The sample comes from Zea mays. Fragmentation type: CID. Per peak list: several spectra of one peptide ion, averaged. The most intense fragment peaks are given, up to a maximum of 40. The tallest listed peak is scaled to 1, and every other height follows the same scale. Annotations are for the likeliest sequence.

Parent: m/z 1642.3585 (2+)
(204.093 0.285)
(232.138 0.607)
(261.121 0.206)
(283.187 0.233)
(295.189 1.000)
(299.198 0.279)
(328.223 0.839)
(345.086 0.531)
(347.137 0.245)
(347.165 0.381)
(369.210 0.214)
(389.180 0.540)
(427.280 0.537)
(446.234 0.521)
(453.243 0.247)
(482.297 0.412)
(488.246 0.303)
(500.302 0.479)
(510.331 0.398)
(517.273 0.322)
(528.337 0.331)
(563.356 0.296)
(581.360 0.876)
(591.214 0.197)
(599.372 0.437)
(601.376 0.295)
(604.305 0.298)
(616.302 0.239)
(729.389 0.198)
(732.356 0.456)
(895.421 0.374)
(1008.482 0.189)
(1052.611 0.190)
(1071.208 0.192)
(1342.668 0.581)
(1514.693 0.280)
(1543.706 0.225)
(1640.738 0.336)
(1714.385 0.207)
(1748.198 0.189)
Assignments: {"y2": 232.138, "y3": 347.165, "y4": 446.234, "y5": 517.273, "y6": 604.305, "y7": 732.356, "y8": 895.421, "y9": 1008.482, "y13": 1514.693, "b3": 328.223, "b4": 427.280, "b5": 528.337, "b6": 599.372, "b11": 1052.611, "b5-18": 510.331, "b6-18": 581.360, "int. VTAP": 369.210}
Proposed peptide: TLLVTAPGLGQ[Deamidated]YISGAILFEETLYQSAVDGR
Confidence: 0.90
PTMs: deamidation on Q11; Calculated mass: 3282.7024 Da; Order not shown by the fragments: T1-L3, P7-Q11, Y12-L18, F19-T22, G30-R31